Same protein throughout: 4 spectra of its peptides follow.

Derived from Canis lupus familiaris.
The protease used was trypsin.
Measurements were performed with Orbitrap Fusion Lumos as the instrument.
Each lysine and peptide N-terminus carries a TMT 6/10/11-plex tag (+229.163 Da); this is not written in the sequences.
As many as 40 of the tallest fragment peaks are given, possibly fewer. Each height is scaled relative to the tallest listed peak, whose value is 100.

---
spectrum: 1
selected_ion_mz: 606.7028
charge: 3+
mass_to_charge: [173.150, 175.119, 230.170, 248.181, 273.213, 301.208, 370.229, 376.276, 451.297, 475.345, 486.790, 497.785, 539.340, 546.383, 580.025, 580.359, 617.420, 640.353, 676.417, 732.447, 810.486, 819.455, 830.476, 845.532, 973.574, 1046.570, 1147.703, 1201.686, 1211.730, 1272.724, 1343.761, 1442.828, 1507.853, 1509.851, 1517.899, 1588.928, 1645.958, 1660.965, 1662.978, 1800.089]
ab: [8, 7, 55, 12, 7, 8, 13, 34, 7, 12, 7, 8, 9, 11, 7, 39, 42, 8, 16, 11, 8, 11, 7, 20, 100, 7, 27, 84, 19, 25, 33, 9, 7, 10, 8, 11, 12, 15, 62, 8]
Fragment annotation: y(1) (376.28), y(2) (475.35), y(3) (546.38), y(4) (617.42), y(5) (732.45), y(6) (845.53), y(10) (1517.90), b(1) (301.21), b(5) (973.57), b(7) (1201.69), b(8) (1272.72), b(9) (1343.76), b(10) (1442.83), a(1) (273.21), cleaved tag (230.17)
Putative IDs:
1) AAKEDIDAAVK (confidence 99%)

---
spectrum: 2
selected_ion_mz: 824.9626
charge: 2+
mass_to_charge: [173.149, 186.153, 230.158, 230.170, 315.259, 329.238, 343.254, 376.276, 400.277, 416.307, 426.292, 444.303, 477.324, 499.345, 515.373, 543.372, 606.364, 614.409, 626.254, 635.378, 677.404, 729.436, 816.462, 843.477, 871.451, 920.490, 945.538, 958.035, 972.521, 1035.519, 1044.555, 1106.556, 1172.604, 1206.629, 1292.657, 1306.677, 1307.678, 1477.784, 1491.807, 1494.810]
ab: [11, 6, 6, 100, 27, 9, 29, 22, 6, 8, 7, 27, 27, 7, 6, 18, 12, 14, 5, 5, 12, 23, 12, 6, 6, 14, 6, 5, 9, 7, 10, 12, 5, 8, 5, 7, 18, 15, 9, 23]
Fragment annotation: y(1) (376.28), y(2) (477.32), y(3) (606.36), y(4) (677.40), y(6) (920.49), y(7) (1035.52), y(8) (1106.56), y(10) (1306.68), b(1) (343.25), b(2) (444.30), b(3) (543.37), b(4) (614.41), b(5) (729.44), b(6) (843.48), b(7) (972.52), b(9) (1172.60), b(2)-H2O (426.29), a(1) (315.26), a(2) (416.31), a(3) (515.37), cleaved tag (230.17)
Putative IDs:
1) LTVADNEAETK (confidence 99%)

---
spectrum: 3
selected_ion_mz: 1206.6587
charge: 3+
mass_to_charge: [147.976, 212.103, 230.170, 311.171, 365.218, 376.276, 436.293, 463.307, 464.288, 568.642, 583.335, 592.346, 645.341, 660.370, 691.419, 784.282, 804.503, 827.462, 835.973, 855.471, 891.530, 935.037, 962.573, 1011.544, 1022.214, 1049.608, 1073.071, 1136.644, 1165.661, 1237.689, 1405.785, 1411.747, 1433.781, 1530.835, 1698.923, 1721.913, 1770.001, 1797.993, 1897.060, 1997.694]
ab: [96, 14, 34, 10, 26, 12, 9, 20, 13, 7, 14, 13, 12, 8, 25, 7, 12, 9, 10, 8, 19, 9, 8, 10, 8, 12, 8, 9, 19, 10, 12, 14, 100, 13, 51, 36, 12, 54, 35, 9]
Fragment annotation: y(1) (376.28), y(2) (463.31), y(3) (592.35), y(4) (691.42), y(5) (804.50), y(6) (891.53), y(7) (962.57), y(8) (1049.61), y(9) (1136.64), y(10) (1237.69), y(12) (1411.75), y(15) (1721.91), y(24)++ (1405.79), b(4) (645.34), b(6) (1165.66), b(6)++ (583.34), b(8)++ (660.37), b(9) (1433.78), b(10) (1530.84), b(12) (1698.92), b(13) (1797.99), b(14) (1897.06), a(13) (1770.00), int(NP) (212.10), int(VPN) (311.17), int(PPAV) (365.22), int(PPAVV) (464.29), cleaved tag (230.17)
Putative IDs:
1) TGQEYKPGNPPAVVPNVSSTSSASIVESK (confidence 99%)

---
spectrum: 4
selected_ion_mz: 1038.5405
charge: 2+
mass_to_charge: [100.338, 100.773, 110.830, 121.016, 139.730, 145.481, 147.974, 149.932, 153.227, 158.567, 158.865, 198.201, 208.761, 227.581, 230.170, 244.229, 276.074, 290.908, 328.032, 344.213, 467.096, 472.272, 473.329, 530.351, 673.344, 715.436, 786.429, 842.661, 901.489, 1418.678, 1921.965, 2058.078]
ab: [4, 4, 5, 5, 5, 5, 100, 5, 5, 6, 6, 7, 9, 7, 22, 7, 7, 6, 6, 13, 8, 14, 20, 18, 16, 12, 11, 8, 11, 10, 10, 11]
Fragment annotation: y(2) (473.33), y(3) (530.35), y(5) (715.44), y(7) (901.49), b(1) (344.21), b(2) (472.27), b(5) (673.34), b(6) (786.43), b(14) (1418.68), cleaved tag (230.17)
Putative IDs:
1) NQGSGLSSSGAGEGQGPK (confidence 99%)

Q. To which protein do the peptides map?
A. Bifunctional glutamate/proline--tRNA ligase (EPRS1, A0A8P0SFT2).